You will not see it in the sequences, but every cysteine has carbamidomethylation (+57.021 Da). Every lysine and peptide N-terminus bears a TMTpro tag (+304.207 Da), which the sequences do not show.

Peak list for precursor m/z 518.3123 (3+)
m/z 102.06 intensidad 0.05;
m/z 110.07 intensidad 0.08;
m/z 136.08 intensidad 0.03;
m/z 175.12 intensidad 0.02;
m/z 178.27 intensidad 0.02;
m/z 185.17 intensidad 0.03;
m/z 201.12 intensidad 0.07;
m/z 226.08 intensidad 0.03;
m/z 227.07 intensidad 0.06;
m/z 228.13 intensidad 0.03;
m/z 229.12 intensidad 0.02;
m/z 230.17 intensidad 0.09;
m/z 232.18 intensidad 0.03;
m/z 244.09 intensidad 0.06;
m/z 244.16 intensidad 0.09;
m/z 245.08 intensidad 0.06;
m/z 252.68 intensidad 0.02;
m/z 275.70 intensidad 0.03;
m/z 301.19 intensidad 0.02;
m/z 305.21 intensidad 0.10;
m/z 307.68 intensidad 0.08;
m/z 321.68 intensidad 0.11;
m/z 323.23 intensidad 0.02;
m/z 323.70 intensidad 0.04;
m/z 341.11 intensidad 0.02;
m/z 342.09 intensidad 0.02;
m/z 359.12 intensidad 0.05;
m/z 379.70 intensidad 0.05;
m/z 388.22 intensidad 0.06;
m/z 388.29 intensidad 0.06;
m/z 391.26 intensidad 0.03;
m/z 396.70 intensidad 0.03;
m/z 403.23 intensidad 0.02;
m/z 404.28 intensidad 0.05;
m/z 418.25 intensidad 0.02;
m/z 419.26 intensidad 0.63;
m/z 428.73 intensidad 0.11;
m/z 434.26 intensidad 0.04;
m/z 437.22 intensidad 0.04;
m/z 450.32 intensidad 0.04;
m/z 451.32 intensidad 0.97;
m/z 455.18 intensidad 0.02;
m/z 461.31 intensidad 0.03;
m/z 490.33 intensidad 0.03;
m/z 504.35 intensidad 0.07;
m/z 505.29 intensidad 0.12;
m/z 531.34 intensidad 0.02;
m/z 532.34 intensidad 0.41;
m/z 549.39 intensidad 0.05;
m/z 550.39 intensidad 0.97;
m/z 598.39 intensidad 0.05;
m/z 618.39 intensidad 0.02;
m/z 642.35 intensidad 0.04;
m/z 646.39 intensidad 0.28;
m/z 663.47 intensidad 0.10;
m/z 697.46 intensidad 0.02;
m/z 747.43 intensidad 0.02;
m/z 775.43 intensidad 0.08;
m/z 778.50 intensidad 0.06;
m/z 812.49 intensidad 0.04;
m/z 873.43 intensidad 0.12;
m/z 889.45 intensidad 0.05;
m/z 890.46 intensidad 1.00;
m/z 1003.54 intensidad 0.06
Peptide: NINEDIVK
Probability: 99%
Chemical formula: C56[13C]14H119N13[15N]4O21 | Error: +2.1 ppm | Protein: Caveolin-3 (Cav3, P51637) | Position in protein: 31-38 | Protein's organism: Mus musculus | Precursor neutral mass: 1551.915 Da | Residues the ladder does not order: none
Peaks accounted for: Imm-E (102.06) | internal DI-CO (201.12) | internal NE-H2O (226.08) | internal ED-H2O (227.07) | internal IN (228.13) | internal DI (229.12) | internal NE (244.09) | internal ED (245.08) | y_2^2+ (275.70) | cleaved tag (305.21) | internal NED-H2O (341.11) | internal NED (359.12) | a_1 (391.26) | b_1 (419.26) | y_1 (451.32) | a_2 (504.35) | b_2 (532.34) | y_2 (550.39) | a_3 (618.39) | b_3 (646.39) | y_3 (663.47) | a_4 (747.43) | b_4 (775.43) | y_4 (778.50) | b_5-NH3 (873.43) | b_5 (890.46) | b_6 (1003.54)

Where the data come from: organism=Mus musculus. Recorded for this sample: material: heart. enzyme=trypsin. How were the spectra acquired? On Orbitrap Fusion Lumos, using HCD.